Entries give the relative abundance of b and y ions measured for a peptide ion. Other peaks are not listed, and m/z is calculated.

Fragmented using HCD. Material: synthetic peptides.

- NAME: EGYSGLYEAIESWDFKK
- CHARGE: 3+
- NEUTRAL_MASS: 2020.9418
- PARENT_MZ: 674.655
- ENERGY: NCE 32
147.113   16 "y1";
187.071   16 "b2";
275.208   17 "y2";
350.135   3 "b3";
405.711   2 "y6^2";
422.276   28 "y3";
470.232   3 "y7^2";
526.774   5 "y8^2";
537.303   25 "y4";
562.293   20 "y9^2";
607.272   3 "b6";
626.814   24 "y10^2";
708.346   75 "y11^2";
723.382   23 "y5";
764.888   19 "y12^2";
770.336   2 "b7";
793.398   68 "y13^2";
810.414   74 "y6";
836.914   73 "y14^2";
918.446   7 "y15^2";
939.457   100 "y7";
946.957   3 "y16^2";
1052.541   67 "y8";
1123.578   66 "y9";
1252.621   38 "y10";
1415.684   15 "y11"

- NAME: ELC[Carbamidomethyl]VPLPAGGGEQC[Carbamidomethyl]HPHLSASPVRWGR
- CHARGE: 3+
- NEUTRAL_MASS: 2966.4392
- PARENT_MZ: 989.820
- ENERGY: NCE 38
175.119   53 "y1";
243.134   29 "b2";
403.165   100 "b3";
418.220   19 "y3";
681.873   23 "y12^2";
770.442   13 "y6";
1044.501   24 "y19^2";
1080.019   22 "y20^2";
1099.510   12 "b21^2";
1128.546   43 "y21^2";
1233.614   65 "y23^2"

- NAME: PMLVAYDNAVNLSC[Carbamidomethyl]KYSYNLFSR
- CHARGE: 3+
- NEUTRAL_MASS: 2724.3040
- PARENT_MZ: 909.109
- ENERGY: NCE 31
175.119   25 "y1";
229.101   98 "b2";
262.151   8 "y2";
342.185   100 "b3";
409.219   7 "y3";
441.253   27 "b4";
512.290   21 "b5";
522.303   10 "y4";
636.346   9 "y5";
669.319   8 "y10^2";
675.353   8 "b6";
799.410   18 "y6";
826.398   13 "y13^2";
875.933   19 "y14^2";
886.442   30 "y7";
968.473   14 "y16^2";
1025.986   25 "y17^2";
1049.505   41 "y8";
1107.518   49 "y18^2";
1143.036   69 "y19^2";
1192.571   45 "y20^2";
1249.113   30 "y21^2";
1337.631   19 "y10";
1424.663   26 "y11";
1537.747   11 "y12";
1651.790   16 "y13"

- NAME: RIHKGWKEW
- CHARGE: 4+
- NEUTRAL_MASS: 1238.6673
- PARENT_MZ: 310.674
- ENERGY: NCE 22
204.129   36 "b3^2";
205.097   22 "y1";
260.154   12 "b6^3";
268.177   81 "b4^2";
270.192   35 "b2";
296.688   10 "b5^2";
302.852   34 "b7^3";
334.140   11 "y2";
345.866   100 "b8^3";
389.727   12 "b6^2";
407.251   52 "b3";
417.219   24 "y6^2";
453.775   38 "b7^2";
462.235   20 "y3";
485.748   12 "y7^2"

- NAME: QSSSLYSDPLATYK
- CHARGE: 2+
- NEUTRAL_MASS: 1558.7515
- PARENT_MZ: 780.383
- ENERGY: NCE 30
147.113   11 "y1";
216.098   25 "b2";
303.130   8 "b3";
310.176   16 "y2";
390.162   6 "b4";
411.224   27 "y3";
482.261   17 "y4";
503.246   4 "b5";
595.345   1 "y5";
666.309   2 "b6";
692.398   100 "y6";
807.425   18 "y7";
868.368   1 "b8";
894.457   73 "y8";
1057.520   92 "y9";
1149.542   6 "b11";
1170.604   17 "y10";
1257.636   14 "y11";
1344.668   21 "y12";
1413.653   1 "b13";
1431.700   6 "y13"

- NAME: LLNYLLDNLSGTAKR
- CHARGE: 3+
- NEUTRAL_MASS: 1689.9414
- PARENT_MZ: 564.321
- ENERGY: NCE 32
175.119   24 "y1";
227.175   87 "b2";
238.153   1 "y4^2";
266.664   3 "y5^2";
303.214   6 "y2";
310.180   8 "y6^2";
341.218   38 "b3";
366.722   5 "y7^2";
374.251   10 "y3";
423.743   17 "y8^2";
475.299   8 "y4";
481.257   32 "y9^2";
504.282   20 "b4";
532.320   43 "y5";
537.799   73 "y10^2";
594.341   72 "y11^2";
617.366   5 "b5";
619.352   100 "y6";
675.872   37 "y12^2";
730.450   1 "b6";
732.436   20 "y7";
732.894   67 "y13^2";
789.436   16 "y14^2";
845.477   1 "b7";
846.479   31 "y8";
959.520   2 "b8";
961.506   56 "y9";
1072.604   1 "b9";
1074.590   51 "y10";
1187.674   19 "y11";
1350.738   1 "y12"

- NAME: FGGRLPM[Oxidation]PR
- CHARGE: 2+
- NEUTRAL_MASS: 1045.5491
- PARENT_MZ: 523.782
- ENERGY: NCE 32
175.119   74 "y1";
205.097   29 "b2";
262.119   9 "b3";
272.172   45 "y2";
388.200   23 "b7^2";
393.226   20 "y6^2";
418.220   29 "b4";
450.248   22 "y8^2";
516.260   100 "y4";
531.304   22 "b5";
628.357   26 "b6";
629.344   35 "y5";
775.392   48 "b7";
872.445   16 "b8";
899.488   16 "y8"

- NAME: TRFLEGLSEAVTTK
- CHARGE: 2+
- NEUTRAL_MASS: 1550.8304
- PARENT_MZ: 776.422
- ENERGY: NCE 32
147.113   82 "y1";
248.160   78 "y2";
349.208   100 "y3";
409.232   13 "b7^2";
452.748   15 "b8^2";
518.309   15 "b4";
519.314   19 "y5";
552.788   21 "b10^2";
647.351   18 "b5";
735.388   14 "y7";
817.457   32 "b7";
904.489   27 "b8";
905.494   17 "y9";
1033.531   69 "b9";
1034.536   42 "y10";
1104.568   88 "b10";
1203.637   80 "b11";
1294.689   17 "y12";
1304.684   34 "b12"

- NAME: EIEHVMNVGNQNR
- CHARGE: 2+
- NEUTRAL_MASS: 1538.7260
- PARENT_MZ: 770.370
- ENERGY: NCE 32
175.119   11 "y1";
289.162   4 "y2";
509.235   34 "b4";
584.786   30 "y10^2";
588.285   29 "y5";
608.304   20 "b5";
649.307   10 "y11^2";
687.353   17 "y6";
739.344   10 "b6";
801.396   31 "y7";
932.437   100 "y8";
1031.505   46 "y9";
1168.564   13 "y10"

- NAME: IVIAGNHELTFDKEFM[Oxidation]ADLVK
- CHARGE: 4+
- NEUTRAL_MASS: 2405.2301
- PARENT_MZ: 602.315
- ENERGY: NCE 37
147.113   70 "y1";
213.160   100 "b2";
246.181   31 "y2";
326.244   4 "b3";
359.265   23 "y3";
474.292   11 "y4";
545.329   15 "y5";
548.789   6 "y9^2";
613.638   5 "y15^3";
670.659   2 "y17^3";
679.837   4 "y11^2";
683.331   3 "b18^3";
692.365   12 "y6";
694.338   12 "y18^3";
730.361   5 "y12^2";
732.033   4 "y19^3";
786.903   3 "y13^2";
839.433   17 "y7";
851.424   11 "y14^2";
919.953   5 "y15^2";
968.476   16 "y8";
1005.485   4 "y17^2";
1041.004   4 "y18^2";
1096.571   2 "y9";
1211.598   3 "y10";
1358.666   3 "y11";
1459.714   2 "y12"